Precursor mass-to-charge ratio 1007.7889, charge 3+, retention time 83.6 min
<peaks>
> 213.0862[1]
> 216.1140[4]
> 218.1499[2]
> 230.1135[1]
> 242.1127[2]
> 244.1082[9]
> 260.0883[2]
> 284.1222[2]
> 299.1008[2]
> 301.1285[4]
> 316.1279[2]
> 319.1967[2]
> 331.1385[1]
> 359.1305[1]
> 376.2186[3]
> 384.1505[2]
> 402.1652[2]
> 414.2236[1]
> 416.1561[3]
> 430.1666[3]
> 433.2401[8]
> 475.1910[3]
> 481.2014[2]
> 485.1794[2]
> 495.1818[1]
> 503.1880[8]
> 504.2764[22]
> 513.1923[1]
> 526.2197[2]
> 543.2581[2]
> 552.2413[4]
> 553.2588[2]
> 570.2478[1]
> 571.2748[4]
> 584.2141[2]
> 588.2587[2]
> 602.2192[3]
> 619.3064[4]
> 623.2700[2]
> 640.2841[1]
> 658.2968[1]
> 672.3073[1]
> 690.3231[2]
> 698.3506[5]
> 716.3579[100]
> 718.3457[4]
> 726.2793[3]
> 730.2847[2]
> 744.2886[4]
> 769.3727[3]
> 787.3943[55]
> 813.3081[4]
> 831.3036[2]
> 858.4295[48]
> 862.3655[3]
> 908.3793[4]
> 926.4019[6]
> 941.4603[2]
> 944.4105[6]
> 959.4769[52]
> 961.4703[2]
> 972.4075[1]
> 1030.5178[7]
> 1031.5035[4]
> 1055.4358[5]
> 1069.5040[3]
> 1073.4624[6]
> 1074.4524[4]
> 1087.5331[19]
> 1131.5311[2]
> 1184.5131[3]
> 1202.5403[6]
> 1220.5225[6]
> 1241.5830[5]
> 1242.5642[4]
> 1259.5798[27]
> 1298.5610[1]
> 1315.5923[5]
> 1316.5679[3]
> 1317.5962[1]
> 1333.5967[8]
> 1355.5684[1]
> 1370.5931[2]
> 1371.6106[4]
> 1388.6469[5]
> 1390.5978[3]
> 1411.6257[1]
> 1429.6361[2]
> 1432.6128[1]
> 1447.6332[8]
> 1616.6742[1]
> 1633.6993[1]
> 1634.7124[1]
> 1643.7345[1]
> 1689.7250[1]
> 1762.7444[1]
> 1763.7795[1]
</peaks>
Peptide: GWGDSPGSSIEFLGGWEGDGATAAPDAGGTAK
Certainty: 99%
Elemental formula: C131H189N35O48
Bond coverage: 23 of 31
Protein: Uncharacterized protein (SMACR_00206, A0A8S9A4A3)
Taxon: Sordaria macrospora
Neutral mass: 3020.345 Da
Fragment ions:
218.1499	y2+
319.1967	y3+
376.2186	y4+
433.2401	y5+
504.2764	y6+
619.3064	y7+
716.3579	y8+
787.3943	y9+
858.4295	y10+
959.4769	y11+
1030.5178	y12+
1087.5331	y13+
1259.5798	y15+
244.1082	b2+
301.1285	b3+
416.1561	b4+
503.1880	b5+
744.2886	b8+
944.4105	b10+
1073.4624	b11+
1220.5225	b12+
1333.5967	b13+
1447.6332	b15+
698.3506	y8-H2O+
941.4603	y11-H2O+
1241.5830	y15-H2O+
1242.5642	y15-NH3+
1371.6106	y16-NH3+
1202.5403	y26-H2O++
485.1794	b5-H2O+
726.2793	b8-H2O+
813.3081	b9-H2O+
926.4019	b10-H2O+
1055.4358	b11-H2O+
1315.5923	b13-H2O+
1429.6361	b15-H2O+
216.1140	a2+
475.1910	a5+
213.0862	internal PD
230.1135	internal GAT
242.1127	internal SPG
260.0883	internal GDS
284.1222	internal APD
316.1279	internal WE
571.2748	internal PGSSIE

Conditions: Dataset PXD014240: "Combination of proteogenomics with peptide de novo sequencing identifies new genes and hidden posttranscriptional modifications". In terms of species, the sample is from Sordaria macrospora. Sample conditions: strain: R19027 (wild type); genotype: wild type; genome: PRJNA391581; material: mycelium; time: 7 days; medium: BMM liquid medium; method: trypsin digestion, pH 8. Proteolytic enzyme: trypsin.